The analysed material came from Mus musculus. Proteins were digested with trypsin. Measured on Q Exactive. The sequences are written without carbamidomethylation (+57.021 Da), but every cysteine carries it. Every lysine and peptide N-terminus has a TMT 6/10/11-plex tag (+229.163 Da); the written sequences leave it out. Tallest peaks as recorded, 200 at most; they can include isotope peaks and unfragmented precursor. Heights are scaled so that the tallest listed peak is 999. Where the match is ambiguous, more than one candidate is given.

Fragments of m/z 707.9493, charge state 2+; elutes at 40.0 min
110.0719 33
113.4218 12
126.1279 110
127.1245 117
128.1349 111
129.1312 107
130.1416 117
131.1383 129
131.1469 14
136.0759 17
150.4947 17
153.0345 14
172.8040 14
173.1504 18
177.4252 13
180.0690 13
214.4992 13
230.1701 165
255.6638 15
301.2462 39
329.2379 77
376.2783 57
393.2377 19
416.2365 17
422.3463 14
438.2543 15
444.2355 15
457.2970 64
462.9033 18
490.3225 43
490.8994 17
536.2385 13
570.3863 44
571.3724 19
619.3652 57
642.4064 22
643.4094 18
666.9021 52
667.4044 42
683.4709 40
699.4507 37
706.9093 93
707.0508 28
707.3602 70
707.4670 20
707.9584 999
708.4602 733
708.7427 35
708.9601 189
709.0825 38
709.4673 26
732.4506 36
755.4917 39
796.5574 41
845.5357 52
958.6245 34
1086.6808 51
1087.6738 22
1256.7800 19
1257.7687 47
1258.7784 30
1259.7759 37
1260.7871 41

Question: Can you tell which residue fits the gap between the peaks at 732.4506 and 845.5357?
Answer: Gap of 113.0851 observed, consistent with residue mass 113.0841 for leucine or isoleucine (L/I).

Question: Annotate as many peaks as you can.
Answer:
376.2783,y1 +K
490.3225,y2 +N
619.3652,y3 +E
732.4506,y4 +I
845.5357,y5 +L
958.6245,y6 +I
1086.6808,y7 +Q
329.2379,b1 +V
457.2970,b2 +Q
570.3863,b3 +I
683.4709,b4 +L
796.5574,b5 +I
301.2462,a1
699.4507,prec-NH3++
707.9584,prec++
230.1701,cleaved tag
126.1279,tag reporter
127.1245,tag reporter
128.1349,tag reporter
129.1312,tag reporter
130.1416,tag reporter
131.1383,tag reporter
131.1469,tag reporter
708.4602,prec++ M+1
708.9601,prec++ M+2
709.4673,prec++ M+3

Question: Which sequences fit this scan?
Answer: VQILIENK
Posterior probability: 0.90
Not ruled out: VQILLENK (prob. 0.05)
Mass alone cannot separate the I and L versions.

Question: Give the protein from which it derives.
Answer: Small G protein signaling modulator 1 (Sgsm1, Q8BPQ7), residues 1086 to 1093 (other genes whose proteins hold it: 1).